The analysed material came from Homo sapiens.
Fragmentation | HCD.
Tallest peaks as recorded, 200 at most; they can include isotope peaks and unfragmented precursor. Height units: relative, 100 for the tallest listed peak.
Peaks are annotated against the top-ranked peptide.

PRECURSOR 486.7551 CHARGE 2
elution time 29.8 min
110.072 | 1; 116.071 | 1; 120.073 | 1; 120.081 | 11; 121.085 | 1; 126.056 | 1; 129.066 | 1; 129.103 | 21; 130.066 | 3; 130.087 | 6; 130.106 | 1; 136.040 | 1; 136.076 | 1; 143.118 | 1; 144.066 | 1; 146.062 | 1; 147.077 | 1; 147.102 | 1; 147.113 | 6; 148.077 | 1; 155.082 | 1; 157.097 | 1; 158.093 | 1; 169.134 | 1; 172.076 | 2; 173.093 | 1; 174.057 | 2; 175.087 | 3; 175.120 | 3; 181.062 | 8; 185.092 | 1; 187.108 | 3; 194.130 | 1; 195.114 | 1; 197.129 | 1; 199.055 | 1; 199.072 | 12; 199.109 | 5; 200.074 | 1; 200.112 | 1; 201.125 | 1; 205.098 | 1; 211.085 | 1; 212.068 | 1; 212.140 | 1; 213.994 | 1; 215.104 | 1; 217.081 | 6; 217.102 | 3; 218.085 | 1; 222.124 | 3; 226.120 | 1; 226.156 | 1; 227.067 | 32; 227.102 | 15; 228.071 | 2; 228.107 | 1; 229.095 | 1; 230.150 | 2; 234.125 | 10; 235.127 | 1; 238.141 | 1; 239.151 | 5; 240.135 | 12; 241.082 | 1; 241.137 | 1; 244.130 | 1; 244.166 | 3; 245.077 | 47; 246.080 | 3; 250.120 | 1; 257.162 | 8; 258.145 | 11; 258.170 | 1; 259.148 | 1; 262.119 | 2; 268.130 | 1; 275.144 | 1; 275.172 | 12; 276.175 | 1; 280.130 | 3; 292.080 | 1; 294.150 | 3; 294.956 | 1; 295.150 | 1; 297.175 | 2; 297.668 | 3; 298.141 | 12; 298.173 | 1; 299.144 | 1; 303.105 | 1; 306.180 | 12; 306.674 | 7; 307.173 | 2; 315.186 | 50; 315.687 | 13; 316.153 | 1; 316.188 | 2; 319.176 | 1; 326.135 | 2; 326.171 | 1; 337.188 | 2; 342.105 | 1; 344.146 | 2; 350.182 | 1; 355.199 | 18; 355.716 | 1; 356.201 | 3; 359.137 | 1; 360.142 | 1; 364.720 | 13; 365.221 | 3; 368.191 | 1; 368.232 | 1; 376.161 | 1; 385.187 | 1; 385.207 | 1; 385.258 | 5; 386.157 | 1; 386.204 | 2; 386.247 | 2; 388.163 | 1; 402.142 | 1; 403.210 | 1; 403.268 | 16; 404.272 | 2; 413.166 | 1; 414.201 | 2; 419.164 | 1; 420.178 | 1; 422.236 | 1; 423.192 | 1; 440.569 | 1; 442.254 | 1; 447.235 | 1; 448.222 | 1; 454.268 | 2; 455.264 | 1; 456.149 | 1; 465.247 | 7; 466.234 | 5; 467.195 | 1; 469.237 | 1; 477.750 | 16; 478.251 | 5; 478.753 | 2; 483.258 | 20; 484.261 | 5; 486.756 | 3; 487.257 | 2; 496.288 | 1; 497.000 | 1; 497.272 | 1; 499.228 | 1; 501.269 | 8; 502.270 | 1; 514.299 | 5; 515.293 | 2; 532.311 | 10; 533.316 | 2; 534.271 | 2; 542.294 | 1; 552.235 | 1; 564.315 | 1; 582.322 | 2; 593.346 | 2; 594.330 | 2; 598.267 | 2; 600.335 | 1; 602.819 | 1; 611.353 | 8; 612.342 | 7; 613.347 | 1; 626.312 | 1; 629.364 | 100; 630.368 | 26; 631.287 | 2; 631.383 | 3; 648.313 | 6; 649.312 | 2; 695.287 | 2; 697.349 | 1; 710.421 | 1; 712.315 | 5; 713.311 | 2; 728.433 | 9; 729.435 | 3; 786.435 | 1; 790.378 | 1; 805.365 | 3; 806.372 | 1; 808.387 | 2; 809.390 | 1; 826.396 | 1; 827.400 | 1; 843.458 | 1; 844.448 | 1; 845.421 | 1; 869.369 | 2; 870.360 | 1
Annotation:
129.103 → y1-H2O+
130.087 → y1-NH3+
130.106 → y1-H2O+ M+1
147.113 → y1+
169.134 → int. VP-CO
187.108 → int. DV-CO
197.129 → int. VP
199.109 → int. PE-CO
200.112 → int. PE-CO M+1
215.104 → int. DV
217.081 → a2+
218.085 → a2+ M+1
227.067 → b2-H2O+
227.102 → int. PE
228.071 → b2-H2O+ M+1
228.107 → int. PE M+1
245.077 → b2+
246.080 → b2+ M+1
257.162 → y2-H2O+
258.145 → y2-NH3+
259.148 → y2-NH3+ M+1
275.172 → y2+
276.175 → y2+ M+1
306.180 → y5-H2O++
306.674 → y5-NH3++
307.173 → y5-NH3++ M+1
315.186 → y5++
315.687 → y5++ M+1
316.153 → a3+
316.188 → y5++ M+2
326.135 → b3-H2O+
326.171 → int. VPE
337.188 → int. PEK-H2O
344.146 → b3+
355.199 → int. PEK
355.716 → y6-H2O++
356.201 → int. PEK M+1
364.720 → y6++
365.221 → y6++ M+1
368.191 → int. EKQ-H2O
385.258 → y3-H2O+
386.204 → int. EKQ
403.268 → y3+
404.272 → y3+ M+1
422.236 → y7++
423.192 → b4-H2O+
454.268 → int. VPEK
477.750 → precursor-H2O++
478.251 → precursor-H2O++ M+1
478.753 → precursor-H2O++ M+2
483.258 → int. PEKQ
484.261 → int. PEKQ M+1
486.756 → precursor++
487.257 → precursor++ M+1
514.299 → y4-H2O+
532.311 → y4+
533.316 → y4+ M+1
552.235 → b5-H2O+
611.353 → y5-H2O+
612.342 → y5-NH3+
613.347 → y5-NH3+ M+1
629.364 → y5+
630.368 → y5+ M+1
710.421 → y6-H2O+
728.433 → y6+
729.435 → y6+ M+1
808.387 → b7-H2O+
809.390 → b7-H2O+ M+1
826.396 → b7+
827.400 → b7+ M+1
843.458 → y7+
Rank 1: EDVPEKQK
Conf.: 99%
Mods: none
Molecular formula: C41H69N11O16
Precursor mass error: +3.4 ppm
Intensity explained: 73%
Cleavages seen: 7 of 7
Protein's organism: Homo sapiens
Precursor neutral mass: 971.496 Da
Stretches of unproven order: none